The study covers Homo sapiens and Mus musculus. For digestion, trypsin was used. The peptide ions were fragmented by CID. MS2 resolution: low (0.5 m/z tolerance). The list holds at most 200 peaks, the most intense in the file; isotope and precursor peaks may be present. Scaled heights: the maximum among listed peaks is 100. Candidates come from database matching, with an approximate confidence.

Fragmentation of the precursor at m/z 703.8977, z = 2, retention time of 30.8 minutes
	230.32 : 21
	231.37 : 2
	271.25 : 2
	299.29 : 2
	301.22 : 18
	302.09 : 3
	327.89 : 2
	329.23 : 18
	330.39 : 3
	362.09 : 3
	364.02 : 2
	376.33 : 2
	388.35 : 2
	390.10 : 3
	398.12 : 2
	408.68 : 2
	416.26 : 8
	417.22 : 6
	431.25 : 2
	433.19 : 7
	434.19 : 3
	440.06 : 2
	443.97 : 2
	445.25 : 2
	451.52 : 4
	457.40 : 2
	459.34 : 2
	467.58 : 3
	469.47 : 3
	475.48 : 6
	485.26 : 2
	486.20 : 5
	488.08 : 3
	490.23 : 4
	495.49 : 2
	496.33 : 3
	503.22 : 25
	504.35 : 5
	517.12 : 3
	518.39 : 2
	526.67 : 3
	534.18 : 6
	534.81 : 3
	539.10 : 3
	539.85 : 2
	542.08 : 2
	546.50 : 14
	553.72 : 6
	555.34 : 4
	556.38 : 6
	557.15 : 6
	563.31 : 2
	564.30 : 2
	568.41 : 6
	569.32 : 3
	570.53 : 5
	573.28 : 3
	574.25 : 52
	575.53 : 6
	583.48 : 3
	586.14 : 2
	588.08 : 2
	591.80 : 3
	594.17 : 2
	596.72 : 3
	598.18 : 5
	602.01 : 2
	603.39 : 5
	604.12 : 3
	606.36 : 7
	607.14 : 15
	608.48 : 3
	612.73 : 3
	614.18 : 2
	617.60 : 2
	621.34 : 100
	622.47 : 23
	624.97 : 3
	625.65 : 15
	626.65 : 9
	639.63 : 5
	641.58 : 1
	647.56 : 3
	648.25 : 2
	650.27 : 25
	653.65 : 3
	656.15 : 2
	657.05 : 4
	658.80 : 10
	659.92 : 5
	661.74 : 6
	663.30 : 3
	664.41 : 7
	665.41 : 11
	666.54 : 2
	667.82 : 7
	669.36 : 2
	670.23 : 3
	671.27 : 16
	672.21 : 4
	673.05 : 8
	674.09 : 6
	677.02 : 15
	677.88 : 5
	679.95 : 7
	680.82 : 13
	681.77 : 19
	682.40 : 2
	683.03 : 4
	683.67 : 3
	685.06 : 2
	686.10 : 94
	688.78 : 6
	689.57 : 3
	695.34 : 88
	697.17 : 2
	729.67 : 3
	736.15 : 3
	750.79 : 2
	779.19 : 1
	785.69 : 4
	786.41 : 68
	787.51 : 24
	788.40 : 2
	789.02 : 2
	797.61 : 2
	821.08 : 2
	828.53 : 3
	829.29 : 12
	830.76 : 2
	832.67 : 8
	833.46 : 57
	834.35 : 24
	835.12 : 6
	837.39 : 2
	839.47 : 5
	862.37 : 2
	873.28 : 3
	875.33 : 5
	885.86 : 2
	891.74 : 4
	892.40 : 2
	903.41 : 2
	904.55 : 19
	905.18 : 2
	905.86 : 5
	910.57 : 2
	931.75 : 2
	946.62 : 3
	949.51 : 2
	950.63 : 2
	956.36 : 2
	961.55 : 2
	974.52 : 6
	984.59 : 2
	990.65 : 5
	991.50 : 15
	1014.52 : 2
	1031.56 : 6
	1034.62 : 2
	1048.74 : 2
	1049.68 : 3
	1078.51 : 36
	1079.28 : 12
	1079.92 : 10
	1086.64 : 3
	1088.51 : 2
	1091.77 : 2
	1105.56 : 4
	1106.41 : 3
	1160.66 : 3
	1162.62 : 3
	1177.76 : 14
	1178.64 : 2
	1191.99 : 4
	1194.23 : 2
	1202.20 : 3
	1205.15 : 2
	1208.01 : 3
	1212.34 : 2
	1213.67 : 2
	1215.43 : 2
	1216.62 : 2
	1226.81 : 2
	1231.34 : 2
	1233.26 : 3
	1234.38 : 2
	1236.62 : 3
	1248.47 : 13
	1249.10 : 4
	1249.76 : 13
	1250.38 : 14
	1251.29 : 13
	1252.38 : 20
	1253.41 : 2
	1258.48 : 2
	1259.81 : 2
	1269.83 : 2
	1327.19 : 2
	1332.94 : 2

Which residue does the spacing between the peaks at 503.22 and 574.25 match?
The observed gap, 71.03, agrees with the residue mass of alanine (A), 71.04.

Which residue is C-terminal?
It is lysine (K).

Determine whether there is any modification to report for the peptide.
Yes, record a TMT 6/10/11-plex tag on the N-terminus and a TMT 6/10/11-plex tag on K10.

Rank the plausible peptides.
- (+229.16)-VSSAPDSTGK(+229.16) (high, 99%)

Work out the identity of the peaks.
mz,ion
621.34,y4
695.34,parent-H2O++
786.41,b6
833.46,y6
574.25,b4
1078.51,y9
503.22,b3
834.35,y6 M+1
787.51,b6 M+1
622.47,y4 M+1
904.55,y7
301.22,a1
329.23,b1
671.27,b5
991.50,y8
433.19,y2
556.38,b4-H2O
1031.56,b9
504.35,b3 M+1
672.21,b5 M+1
388.35,a2
485.26,b3-H2O